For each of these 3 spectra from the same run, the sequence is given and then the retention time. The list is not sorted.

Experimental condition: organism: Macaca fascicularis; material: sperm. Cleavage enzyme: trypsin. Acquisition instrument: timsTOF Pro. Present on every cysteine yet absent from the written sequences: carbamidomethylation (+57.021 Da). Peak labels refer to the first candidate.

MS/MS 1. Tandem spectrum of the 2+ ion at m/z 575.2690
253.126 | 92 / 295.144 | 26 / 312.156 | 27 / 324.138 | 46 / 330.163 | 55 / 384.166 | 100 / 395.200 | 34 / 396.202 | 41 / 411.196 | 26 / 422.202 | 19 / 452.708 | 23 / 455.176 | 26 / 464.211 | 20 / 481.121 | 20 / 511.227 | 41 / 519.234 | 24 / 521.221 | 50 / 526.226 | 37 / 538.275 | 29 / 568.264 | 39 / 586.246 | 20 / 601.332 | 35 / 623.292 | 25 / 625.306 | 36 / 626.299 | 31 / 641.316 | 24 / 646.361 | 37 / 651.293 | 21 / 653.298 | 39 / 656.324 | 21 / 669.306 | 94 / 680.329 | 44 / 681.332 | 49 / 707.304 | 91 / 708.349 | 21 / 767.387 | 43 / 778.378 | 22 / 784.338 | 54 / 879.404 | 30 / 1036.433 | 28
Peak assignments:
* 253.126 = y2
* 384.166 = y3
* 521.221 = y4
* 707.304 = y5
* 330.163 = b3
* 312.156 = b3-H2O
* 879.404 = b7-H2O
* 538.275 = internal TLWH
* 568.264 = internal LWHM
Match: LDTLWHMPH
Probability correct: 98%
Recorded at 36.2 min

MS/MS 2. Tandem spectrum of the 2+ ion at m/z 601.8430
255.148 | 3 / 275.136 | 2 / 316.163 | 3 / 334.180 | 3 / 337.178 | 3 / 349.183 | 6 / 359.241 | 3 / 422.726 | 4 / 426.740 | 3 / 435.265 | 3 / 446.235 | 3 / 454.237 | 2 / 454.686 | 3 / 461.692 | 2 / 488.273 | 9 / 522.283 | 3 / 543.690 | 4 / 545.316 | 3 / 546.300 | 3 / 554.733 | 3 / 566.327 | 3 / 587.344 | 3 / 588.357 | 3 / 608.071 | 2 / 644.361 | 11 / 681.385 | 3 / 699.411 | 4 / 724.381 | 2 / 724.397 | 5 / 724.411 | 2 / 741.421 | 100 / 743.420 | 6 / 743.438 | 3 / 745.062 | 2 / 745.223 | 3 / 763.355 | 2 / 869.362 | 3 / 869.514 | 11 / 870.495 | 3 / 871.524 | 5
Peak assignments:
* 359.241 = y3
* 488.273 = y4
* 587.344 = y5
* 644.361 = y6
* 741.421 = y7
* 869.514 = y8
* 435.265 = y8^2+
* 545.316 = y10^2+
* 334.180 = b3
* 422.726 = b8^2+
* 724.397 = y7-NH3
* 426.740 = y8-NH3^2+
* 316.163 = b3-H2O
* 349.183 = internal GYK
* 446.235 = internal GYKP
Match: LGYKPGVEAIR
Probability correct: 99%
Recorded at 46.8 min

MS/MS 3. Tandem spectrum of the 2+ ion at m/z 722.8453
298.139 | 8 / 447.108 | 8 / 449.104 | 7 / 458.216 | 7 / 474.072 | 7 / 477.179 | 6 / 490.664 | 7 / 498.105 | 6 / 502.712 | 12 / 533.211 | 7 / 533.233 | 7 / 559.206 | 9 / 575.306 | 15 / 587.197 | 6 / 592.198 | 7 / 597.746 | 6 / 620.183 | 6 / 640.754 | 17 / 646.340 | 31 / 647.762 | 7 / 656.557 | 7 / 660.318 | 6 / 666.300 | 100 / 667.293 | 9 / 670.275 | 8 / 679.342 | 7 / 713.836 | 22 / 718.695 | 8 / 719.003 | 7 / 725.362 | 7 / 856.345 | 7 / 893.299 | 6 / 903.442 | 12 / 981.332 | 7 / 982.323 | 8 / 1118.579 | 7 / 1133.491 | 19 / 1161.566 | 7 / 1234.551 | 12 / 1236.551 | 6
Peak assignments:
* 575.306 = y5
* 646.340 = y6
* 903.442 = y8
* 1133.491 = y10
* 1234.551 = y11
* 666.300 = y12^2+
* 713.836 = precursor-H2O^2+
Match: IPTDDEQATGLER
Probability correct: 99%
Recorded at 21.7 min